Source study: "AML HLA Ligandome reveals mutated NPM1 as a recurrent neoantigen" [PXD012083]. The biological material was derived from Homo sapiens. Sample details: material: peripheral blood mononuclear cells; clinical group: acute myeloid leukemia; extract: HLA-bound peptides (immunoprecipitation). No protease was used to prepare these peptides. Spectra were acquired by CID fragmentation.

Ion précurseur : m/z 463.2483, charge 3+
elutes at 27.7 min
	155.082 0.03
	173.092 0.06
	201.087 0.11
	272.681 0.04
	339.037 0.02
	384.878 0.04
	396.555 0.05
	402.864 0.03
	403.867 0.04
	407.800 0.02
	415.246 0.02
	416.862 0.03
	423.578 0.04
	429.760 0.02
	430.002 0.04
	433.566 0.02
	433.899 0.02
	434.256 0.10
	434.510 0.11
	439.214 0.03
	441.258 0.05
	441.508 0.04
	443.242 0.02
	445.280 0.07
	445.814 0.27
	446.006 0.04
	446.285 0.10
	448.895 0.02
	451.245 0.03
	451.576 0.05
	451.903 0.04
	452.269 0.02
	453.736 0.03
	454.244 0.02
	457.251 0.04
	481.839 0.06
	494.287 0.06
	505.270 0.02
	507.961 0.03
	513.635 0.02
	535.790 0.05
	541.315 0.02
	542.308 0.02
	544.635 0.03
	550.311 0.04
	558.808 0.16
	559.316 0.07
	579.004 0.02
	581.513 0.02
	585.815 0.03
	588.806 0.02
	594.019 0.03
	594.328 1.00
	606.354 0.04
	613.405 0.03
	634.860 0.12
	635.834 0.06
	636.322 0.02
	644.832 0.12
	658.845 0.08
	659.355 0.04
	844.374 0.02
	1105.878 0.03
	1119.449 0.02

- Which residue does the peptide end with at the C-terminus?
  V, that is, valine.

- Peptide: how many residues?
  A total of 13 residues.

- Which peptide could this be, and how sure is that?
  1. AEAEASREARAKV - 99%

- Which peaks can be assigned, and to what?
  272.681 y5++, 415.246 y7++, 494.287 y9++, 558.808 y10++, 594.328 y11++, 396.555 y11+++, 658.845 y12++, 201.087 b2+, 844.374 b8+, 635.834 b12++, 585.815 y11-NH3++, 173.092 a2+, 457.251 parent-H2O+++